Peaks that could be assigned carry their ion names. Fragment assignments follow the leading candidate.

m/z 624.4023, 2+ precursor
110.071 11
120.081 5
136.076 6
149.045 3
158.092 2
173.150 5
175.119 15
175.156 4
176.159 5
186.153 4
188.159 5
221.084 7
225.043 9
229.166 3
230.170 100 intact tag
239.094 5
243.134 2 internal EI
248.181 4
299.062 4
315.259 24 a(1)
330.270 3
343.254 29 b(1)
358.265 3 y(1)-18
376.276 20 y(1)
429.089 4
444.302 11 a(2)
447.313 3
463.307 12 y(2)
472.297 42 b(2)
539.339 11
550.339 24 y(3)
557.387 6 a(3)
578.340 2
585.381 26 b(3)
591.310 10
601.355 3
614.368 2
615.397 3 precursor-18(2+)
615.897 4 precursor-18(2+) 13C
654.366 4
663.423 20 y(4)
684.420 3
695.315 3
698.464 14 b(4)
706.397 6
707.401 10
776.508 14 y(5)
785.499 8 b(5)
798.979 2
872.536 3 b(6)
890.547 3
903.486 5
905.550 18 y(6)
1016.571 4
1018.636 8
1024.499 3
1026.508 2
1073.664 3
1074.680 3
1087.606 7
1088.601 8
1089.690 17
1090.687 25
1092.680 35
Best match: [TMT6plex]-LEILSSK[TMT6plex]
Reliability: almost certain
Modifications: a TMT 6/10/11-plex tag on the N-terminus and a TMT 6/10/11-plex tag on K7
Chemical formula: C51[13C]8H104N10[15N]2O16
Precursor error: -0.1 ppm
Explained intensity: 57%
Cleavages seen: 6 of 6
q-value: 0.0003
Protein: Golgi SNAP receptor complex member 2 (Gosr2, O35165)
Measured neutral mass: 1246.790 Da

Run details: Taxonomy: Rattus norvegicus. Recorded for this sample: strain: INS-1E; material: cell lysate; medium: Krebs-Ringer bicarbonate HEPES buffer; multiplexed conditions: high glucose 16.7 mM and low glucose 2.5 mM at 5, 30 and 60 min. The peptides result from digestion with trypsin. Instrument of acquisition: LTQ Orbitrap Elite.